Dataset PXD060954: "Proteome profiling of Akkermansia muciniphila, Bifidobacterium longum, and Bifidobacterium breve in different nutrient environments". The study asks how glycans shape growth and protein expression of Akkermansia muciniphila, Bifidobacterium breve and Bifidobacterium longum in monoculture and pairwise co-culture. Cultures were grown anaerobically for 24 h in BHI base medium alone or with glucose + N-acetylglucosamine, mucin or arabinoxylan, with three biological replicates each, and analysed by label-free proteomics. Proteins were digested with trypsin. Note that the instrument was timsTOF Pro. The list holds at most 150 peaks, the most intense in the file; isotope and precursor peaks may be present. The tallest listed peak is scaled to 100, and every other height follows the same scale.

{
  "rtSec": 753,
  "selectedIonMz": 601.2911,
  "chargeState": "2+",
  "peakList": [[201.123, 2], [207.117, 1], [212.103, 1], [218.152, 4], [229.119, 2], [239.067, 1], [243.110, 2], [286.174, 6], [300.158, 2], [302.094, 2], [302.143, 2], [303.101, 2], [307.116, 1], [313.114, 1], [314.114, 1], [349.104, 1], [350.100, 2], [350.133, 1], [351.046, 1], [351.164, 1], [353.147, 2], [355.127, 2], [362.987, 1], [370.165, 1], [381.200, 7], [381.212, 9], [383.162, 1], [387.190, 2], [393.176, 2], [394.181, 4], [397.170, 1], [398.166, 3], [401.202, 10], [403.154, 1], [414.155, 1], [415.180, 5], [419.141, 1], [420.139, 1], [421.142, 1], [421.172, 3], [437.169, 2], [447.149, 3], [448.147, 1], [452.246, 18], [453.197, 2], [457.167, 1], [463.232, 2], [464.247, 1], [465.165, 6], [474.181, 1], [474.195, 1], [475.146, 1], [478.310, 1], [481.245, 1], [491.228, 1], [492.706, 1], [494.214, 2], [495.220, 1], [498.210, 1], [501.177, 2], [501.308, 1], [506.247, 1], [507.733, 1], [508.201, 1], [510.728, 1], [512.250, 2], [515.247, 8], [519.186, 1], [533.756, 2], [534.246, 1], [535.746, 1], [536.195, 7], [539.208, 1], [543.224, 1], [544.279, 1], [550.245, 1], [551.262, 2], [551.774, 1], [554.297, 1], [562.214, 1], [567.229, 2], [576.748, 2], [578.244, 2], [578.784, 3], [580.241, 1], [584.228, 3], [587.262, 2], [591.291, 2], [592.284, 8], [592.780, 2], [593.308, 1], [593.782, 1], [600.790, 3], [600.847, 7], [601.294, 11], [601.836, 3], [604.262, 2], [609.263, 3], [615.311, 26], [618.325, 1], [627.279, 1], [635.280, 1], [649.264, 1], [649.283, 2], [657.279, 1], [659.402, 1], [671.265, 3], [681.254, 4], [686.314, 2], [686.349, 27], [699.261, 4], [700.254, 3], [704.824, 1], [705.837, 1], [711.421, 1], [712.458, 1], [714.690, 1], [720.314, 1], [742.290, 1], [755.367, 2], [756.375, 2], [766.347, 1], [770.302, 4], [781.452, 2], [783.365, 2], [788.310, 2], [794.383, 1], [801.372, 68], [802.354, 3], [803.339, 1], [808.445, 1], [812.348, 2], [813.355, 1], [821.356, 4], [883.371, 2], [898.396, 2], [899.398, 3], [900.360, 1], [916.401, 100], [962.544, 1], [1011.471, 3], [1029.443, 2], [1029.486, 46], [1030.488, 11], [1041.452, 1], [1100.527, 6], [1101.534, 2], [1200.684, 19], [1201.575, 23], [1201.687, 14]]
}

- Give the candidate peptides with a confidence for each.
  TALDN[Deamidated]AYAYAK
Posterior probability: 99%

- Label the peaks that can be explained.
  - y2-17, 201.123
- y2, 218.152
- int LD, 229.119
- b3, 286.174
- int DN[Deamidated]A, 302.094
- int N[Deamidated]AY, 350.133
- y3, 381.212
- int YAY, 398.166
- b4, 401.202
- int ALDN[Deamidated], 415.180
- int N[Deamidated]AYA, 421.172
- y4, 452.246
- b5-18, 498.210
- y9-18^2, 506.247
- y9^2, 515.247
- b6, 587.262
- prec-18^2, 592.284
- y5, 615.311
- y6, 686.349
- y7, 801.372
- b8, 821.356
- y8-18, 898.396
- y8, 916.401
- y9-18, 1011.471
- y9, 1029.486
- y9 iso1, 1030.488
- y10, 1100.527
- y10 iso1, 1101.534
- prec, 1201.575

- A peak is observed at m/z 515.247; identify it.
  The peak at m/z 515.247 comes from y9^2, that is, the last 9 residues (LDNAYAYAK), charge 2+.

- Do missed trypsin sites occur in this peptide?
  Zero missed sites.

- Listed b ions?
  b3, b4, b6 and b8.

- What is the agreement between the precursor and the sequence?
  Taking 601.2904 as the calculated m/z, the error equals +1.1 ppm.